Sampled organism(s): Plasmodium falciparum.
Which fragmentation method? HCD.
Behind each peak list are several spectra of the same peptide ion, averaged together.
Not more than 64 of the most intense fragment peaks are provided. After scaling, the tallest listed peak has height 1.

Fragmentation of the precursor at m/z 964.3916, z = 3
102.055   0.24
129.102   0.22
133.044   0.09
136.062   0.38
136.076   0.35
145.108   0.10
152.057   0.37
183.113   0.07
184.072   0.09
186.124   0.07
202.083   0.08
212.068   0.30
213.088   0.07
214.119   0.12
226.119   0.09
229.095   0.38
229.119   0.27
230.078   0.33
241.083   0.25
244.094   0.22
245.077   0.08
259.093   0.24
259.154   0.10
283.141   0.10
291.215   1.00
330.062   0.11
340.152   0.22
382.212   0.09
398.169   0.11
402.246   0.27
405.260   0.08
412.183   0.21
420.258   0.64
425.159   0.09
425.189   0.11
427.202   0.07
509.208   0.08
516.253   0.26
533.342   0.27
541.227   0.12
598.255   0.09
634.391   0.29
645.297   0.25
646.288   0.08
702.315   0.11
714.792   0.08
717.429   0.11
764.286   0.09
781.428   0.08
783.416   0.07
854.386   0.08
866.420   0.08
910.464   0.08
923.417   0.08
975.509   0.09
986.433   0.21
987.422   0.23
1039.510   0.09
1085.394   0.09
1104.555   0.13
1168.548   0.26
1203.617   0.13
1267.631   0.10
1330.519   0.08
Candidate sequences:
1) [iTRAQ4plex]-NQEEGS[Phospho]TNC[Carbamidomethyl]S[Phospho]NVVEEEM[Oxidation]TLEK[iTRAQ4plex] (0.65)
2) [iTRAQ4plex]-NQEEGST[Phospho]NC[Carbamidomethyl]S[Phospho]NVVEEEM[Oxidation]TLEK[iTRAQ4plex] (0.25)
3) [iTRAQ4plex]-NQEEGS[Phospho]T[Phospho]NC[Carbamidomethyl]SNVVEEEM[Oxidation]TLEK[iTRAQ4plex] (0.10)
Too few site-determining ions to place the modification firmly.
Identified fragments (first sequence): 102.055 -> Imm-E, 133.044 -> Imm-C(cam), 145.108 -> cleaved tag, 259.154 -> b1, 291.215 -> y1, 382.212 -> y5-H2O^2, 402.246 -> y2-H2O, 420.258 -> y2, 516.253 -> b3, 533.342 -> y3, 634.391 -> y4, 645.297 -> b4, 702.315 -> b5, 717.429 -> y5-CH4SO, 781.428 -> y5, 910.464 -> y6, 975.509 -> y7-CH4SO, 986.433 -> b8-H3PO4, 987.422 -> b8-H3PO4 isotope, 1039.510 -> y7, 1104.555 -> y8-CH4SO, 1168.548 -> y8, 1203.617 -> y9-CH4SO, 1267.631 -> y9